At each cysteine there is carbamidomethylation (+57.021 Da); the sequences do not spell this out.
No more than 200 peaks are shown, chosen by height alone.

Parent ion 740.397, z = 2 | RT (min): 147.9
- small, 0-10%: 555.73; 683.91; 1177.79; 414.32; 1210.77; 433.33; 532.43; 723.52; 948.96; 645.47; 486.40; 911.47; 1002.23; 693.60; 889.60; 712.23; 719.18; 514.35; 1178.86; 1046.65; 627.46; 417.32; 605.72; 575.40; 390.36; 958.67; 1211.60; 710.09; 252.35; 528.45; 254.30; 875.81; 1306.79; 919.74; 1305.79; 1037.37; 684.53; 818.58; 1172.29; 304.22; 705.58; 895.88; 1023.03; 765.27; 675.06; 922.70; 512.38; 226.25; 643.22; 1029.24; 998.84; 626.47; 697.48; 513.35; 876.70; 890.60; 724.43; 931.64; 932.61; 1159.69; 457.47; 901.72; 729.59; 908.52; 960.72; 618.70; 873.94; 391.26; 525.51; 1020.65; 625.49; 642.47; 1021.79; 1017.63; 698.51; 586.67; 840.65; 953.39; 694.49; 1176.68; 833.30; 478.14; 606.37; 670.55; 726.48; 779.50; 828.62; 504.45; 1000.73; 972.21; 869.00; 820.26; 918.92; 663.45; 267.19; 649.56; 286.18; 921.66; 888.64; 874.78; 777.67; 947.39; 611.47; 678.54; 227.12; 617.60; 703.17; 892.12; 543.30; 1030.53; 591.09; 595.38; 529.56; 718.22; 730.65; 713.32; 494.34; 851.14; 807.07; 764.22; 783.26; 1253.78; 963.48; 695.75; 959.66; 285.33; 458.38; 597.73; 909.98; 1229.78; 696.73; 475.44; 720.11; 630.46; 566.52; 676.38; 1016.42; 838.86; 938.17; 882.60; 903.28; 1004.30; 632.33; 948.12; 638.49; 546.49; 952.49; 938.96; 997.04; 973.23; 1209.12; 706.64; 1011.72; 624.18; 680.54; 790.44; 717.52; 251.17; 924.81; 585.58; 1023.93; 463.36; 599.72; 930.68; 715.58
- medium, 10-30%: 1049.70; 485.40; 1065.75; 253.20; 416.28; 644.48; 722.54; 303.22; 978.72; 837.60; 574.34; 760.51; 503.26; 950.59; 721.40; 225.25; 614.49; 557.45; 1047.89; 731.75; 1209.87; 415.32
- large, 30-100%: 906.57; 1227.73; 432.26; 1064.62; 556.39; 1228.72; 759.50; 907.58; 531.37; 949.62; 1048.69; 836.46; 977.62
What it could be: {"[+26.0157]-ILYSAFDLVEQR": 0.90}
Backbone bonds with an ion: 10 of 11; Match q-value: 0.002; Protein match: Small ribosomal subunit protein uS7 (rpsG, A6QEJ8); Residues: 42-53; Organism: Staphylococcus aureus; Order not fixed by the main ion series: I1-L2
Ions assigned: 225.25 [a_2]; 253.20 [b_2]; 303.22 [y_2]; 414.32 [y_3-18]; 415.32 [y_3-17]; 416.28 [b_3]; 417.32 [b_3 M+1]; 432.26 [y_3]; 433.33 [y_3 M+1]; 485.40 [b_4-18]; 486.40 [b_4-18 M+1]; 503.26 [b_4]; 504.45 [b_4 M+1]; 514.35 [y_4-17]; 531.37 [y_4]; 532.43 [y_4 M+1]; 556.39 [b_5-18]; 557.45 [b_5-18 M+1]; 574.34 [b_5]; 575.40 [b_5 M+1]; 614.49 [y_10(2+)]; 626.47 [y_5-18]; 627.46 [y_5-17]; 644.48 [y_5]; 645.47 [y_5 M+1]; 721.40 [b_6]; 731.75 [parent-18(2+)]; 759.50 [y_6]; 760.51 [y_6 M+1]; 818.58 [b_7-18]; 836.46 [b_7]; 837.60 [b_7 M+1]; 889.60 [y_7-17]; 890.60 [y_7-17 M+1]; 906.57 [y_7]; 907.58 [y_7 M+1]; 931.64 [b_8-18]; 949.62 [b_8]; 950.59 [b_8 M+1]; 977.62 [y_8]; 978.72 [y_8 M+1]; 1046.65 [y_9-18]; 1048.69 [b_9]; 1049.70 [b_9 M+1]; 1064.62 [y_9]; 1065.75 [y_9 M+1]; 1159.69 [b_10-18]; 1177.79 [b_10]; 1178.86 [b_10 M+1]; 1227.73 [y_10]; 1228.72 [y_10 M+1]; 1305.79 [b_11]; 1306.79 [b_11 M+1]

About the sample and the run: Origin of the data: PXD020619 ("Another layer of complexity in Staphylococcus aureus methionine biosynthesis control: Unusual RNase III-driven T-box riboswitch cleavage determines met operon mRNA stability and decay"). The sample was obtained from Staphylococcus aureus subsp. aureus str. Newman. The sample was digested using trypsin. How were the ions fragmented? By CID. Fragments were measured at unit resolution, so match them within 0.5 m/z.